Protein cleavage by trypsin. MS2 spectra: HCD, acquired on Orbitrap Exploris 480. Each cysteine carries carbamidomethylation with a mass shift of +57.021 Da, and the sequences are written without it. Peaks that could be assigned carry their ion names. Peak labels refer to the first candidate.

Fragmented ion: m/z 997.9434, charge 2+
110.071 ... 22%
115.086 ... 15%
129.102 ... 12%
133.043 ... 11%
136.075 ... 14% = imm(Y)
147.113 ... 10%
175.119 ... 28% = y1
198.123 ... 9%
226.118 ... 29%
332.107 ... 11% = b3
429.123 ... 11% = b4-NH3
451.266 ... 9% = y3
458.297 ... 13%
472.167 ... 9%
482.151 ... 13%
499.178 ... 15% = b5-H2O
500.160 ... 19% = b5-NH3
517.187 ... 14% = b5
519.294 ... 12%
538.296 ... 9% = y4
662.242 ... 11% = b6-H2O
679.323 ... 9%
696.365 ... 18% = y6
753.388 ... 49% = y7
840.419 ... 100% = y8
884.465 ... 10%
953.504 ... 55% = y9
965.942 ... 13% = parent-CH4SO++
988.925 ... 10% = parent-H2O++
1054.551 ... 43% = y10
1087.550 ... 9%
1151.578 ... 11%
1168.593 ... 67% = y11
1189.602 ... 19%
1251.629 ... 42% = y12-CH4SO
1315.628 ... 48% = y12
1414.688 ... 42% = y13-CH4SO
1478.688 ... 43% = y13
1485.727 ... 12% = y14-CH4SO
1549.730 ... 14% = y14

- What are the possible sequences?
  TN[+0.9840]DNAYM[+15.9949]NTLSGGTSYLR (0.98)

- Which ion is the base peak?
  The peak at m/z 840.419 comes from y8, that is, the last 8 residues (SGGTSYLR), charge 1+.